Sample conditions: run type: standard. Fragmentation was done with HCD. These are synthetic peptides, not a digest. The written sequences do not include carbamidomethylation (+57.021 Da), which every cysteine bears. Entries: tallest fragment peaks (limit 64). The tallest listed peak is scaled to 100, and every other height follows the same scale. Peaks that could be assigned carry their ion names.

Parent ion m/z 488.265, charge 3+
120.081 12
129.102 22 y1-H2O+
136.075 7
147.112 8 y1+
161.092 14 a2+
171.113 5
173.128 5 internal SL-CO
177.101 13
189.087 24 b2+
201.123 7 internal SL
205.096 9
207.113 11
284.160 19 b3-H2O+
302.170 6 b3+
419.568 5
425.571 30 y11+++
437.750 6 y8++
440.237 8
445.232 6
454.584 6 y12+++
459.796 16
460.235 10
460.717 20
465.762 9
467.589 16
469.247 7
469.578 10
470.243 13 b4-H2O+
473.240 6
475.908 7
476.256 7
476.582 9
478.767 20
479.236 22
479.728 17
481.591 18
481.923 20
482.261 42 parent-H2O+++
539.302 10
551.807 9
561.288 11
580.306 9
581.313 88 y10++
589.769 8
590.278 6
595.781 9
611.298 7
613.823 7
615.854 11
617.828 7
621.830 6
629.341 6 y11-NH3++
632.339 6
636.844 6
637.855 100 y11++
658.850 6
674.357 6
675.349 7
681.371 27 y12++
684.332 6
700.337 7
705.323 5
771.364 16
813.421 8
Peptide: TSLWTMSRPGAKK
Confidence: probable, 90%
Formula: C64H107N19O18S; Theoretical neutral mass: 1461.7762 Da; Matched intensity: 48%; Bonds covered: 5 of 12